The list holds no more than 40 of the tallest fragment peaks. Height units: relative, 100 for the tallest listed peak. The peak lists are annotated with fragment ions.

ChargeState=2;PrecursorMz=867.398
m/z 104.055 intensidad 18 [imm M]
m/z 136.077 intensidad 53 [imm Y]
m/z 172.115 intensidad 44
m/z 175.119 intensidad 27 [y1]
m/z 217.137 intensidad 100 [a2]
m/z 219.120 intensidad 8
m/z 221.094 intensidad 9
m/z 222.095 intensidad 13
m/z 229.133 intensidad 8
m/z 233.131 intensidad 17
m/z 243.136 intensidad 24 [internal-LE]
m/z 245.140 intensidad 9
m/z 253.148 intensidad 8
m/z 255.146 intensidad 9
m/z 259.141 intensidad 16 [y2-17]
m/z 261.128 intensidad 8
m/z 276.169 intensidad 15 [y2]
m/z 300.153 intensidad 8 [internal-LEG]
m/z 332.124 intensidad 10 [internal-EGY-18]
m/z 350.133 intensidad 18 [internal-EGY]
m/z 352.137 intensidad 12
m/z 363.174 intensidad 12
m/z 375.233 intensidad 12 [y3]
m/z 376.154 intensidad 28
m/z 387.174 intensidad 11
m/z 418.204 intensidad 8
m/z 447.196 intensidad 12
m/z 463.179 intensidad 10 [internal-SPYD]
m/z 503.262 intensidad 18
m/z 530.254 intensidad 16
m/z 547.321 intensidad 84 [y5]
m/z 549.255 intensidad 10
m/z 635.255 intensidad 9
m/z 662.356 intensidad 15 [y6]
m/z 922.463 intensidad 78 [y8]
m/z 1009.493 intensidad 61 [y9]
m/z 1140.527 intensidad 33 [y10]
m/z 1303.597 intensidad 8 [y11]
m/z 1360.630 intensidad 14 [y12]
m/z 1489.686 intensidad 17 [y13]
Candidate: MLEGYMSPYDATVTR
ID confidence: high
Matched intensity: 70% | Backbone bonds with an ion: 11 of 14 | Species: Corynebacterium glutamicum | Neutral mass: 1732.781 Da | Residues whose order the peaks leave open: M1-L2, P8-Y9, A11-T12

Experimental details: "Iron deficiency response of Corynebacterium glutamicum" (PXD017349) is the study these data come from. Taxon: Corynebacterium glutamicum ATCC 13032. Digestion of the proteins employed trypsin. Instrument | TripleTOF 6600.